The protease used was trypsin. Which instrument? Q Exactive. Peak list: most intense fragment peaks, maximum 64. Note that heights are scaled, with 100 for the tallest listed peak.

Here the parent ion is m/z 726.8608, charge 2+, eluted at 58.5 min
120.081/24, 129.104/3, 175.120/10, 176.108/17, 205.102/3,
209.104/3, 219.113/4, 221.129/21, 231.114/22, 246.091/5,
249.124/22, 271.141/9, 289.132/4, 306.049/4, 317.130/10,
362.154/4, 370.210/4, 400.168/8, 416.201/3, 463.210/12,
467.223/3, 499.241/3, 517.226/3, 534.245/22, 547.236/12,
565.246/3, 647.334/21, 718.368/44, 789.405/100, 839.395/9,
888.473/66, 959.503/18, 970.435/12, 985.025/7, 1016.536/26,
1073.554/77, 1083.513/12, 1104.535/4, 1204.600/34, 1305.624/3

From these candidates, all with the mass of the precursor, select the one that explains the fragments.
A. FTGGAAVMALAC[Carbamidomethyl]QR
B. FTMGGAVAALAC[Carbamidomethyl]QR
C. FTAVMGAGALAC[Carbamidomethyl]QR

B; FTMGGAVAALAC[Carbamidomethyl]QR.

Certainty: near certain, 99%
Ions assigned:
120.081 → imm F
175.120 → y1+
221.129 → a2+
231.114 → b2-H2O+
246.091 → int(MGG)
249.124 → b2+
317.130 → int(MGGA)
362.154 → b3-H2O+
416.201 → int(ALAC[Carbamidomethyl])
463.210 → y3+
517.226 → y4-NH3+
534.245 → y4+
547.236 → b6-H2O+
565.246 → b6+
647.334 → y5+
718.368 → y6+
789.405 → y7+
888.473 → y8+
959.503 → y9+
1016.536 → y10+
1073.554 → y11+
1204.600 → y12+